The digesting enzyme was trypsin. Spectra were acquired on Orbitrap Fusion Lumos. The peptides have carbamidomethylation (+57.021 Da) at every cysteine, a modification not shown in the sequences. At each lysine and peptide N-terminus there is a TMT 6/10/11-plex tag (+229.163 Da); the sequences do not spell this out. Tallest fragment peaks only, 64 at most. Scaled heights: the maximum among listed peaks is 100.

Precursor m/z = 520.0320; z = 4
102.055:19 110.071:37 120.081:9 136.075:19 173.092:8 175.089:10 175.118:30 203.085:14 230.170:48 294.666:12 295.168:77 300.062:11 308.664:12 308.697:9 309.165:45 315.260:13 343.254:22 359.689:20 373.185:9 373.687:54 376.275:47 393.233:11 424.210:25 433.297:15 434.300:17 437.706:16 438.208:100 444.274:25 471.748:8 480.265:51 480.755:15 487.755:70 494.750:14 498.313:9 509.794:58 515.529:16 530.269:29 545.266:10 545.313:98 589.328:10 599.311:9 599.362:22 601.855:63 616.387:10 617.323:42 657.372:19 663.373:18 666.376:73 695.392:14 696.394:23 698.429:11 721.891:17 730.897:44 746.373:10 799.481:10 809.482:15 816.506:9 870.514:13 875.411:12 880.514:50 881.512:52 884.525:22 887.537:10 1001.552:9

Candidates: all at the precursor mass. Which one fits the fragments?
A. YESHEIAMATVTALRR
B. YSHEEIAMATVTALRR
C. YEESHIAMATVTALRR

Answer: B
b and y ions with a match: 17 for A, 21 for B and 14 for C.

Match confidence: very high
Ions assigned:
102.06: Imm-E
110.07: Imm-H
136.08: Imm-Y
173.09: int AT
175.09: int AM-CO
175.12: y1
203.09: int AM
230.17: tag ion
308.70: y5++
309.17: b3++
373.69: b4++
393.23: b1
438.21: b5++
444.27: y8++
480.27: b2
494.75: b6++
498.31: y4-NH3
509.79: y9++
515.53: parent-H2O++++
530.27: b7++
545.31: y10++
589.33: a3
599.31: b3-H2O
599.36: y5-NH3
601.86: y11++
616.39: y5
617.32: b3
657.37: y12-H2O++
666.38: y12++
698.43: y6-NH3
721.89: y13-H2O++
730.90: y13++
746.37: b4
799.48: y7-NH3
816.51: y7
870.51: y8-NH3
875.41: b5
887.54: y8
1001.55: y9-NH3